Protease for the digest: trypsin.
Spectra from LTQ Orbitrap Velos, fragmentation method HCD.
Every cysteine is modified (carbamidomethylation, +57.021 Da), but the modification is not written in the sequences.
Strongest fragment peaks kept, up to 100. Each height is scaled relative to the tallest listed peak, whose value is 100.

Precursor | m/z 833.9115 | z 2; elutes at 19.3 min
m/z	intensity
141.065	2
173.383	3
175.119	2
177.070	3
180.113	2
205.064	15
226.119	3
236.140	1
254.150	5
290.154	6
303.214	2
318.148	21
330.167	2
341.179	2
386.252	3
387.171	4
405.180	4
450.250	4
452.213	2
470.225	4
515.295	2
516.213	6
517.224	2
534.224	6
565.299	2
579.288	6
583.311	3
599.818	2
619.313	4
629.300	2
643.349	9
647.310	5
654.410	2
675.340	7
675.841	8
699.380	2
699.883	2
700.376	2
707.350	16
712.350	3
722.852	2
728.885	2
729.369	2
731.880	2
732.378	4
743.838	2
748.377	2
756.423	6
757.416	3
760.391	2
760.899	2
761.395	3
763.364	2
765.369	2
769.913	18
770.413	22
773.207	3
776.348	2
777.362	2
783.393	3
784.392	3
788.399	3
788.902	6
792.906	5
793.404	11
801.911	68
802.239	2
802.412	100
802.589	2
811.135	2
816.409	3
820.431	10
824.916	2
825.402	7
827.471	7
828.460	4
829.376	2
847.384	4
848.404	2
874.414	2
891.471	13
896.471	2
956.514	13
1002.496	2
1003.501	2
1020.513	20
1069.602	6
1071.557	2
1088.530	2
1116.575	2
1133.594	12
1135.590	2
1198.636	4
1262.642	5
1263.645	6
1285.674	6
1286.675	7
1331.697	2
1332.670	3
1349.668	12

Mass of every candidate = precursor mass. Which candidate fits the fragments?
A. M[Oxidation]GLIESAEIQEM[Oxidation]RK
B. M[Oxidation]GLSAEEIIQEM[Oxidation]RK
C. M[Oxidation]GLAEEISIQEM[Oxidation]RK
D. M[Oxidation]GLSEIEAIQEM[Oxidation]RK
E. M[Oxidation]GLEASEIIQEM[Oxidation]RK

Answer D: M[Oxidation]GLSEIEAIQEM[Oxidation]RK.

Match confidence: confident, 99%
Ion assignments: 141.065 b2-CH4SO, 177.070 a2, 205.064 b2, 254.150 b3-CH4SO, 290.154 a3, 303.214 y2, 318.148 b3, 330.167 int LSE, 341.179 b4-CH4SO, 386.252 y3-CH4SO, 387.171 b4-H2O, 405.180 b4, 450.250 y3, 470.225 b5-CH4SO, 515.295 y4-CH4SO, 516.213 b5-H2O, 534.224 b5, 579.288 y4, 583.311 b6-CH4SO, 619.313 a6, 629.300 b6-H2O, 643.349 y5-CH4SO, 647.310 b6, 675.340 y11++, 675.841 y11++ isotope, 699.883 y12-CH4SO++, 707.350 y5, 712.350 b7-CH4SO, 731.880 y12++, 732.378 y12++ isotope, 760.391 y13++, 760.899 y13++ isotope, 761.395 y13++ 2nd isotope, 776.348 b7, 783.393 b8-CH4SO, 801.911 p-CH4SO++, 802.412 p-CH4SO++ isotope, 820.431 y6, 825.402 p-NH3++, 827.471 y7-CH4SO, 829.376 b8-H2O, 847.384 b8, 891.471 y7, 896.471 b9-CH4SO, 956.514 y8-CH4SO, 1002.496 y8-H2O, 1020.513 y8, 1069.602 y9-CH4SO, 1088.530 b10, 1116.575 y9-NH3, 1133.594 y9, 1198.636 y10-CH4SO, 1262.642 y10, 1263.645 y10 isotope, 1285.674 y11-CH4SO, 1286.675 y11-CH4SO isotope, 1349.668 y11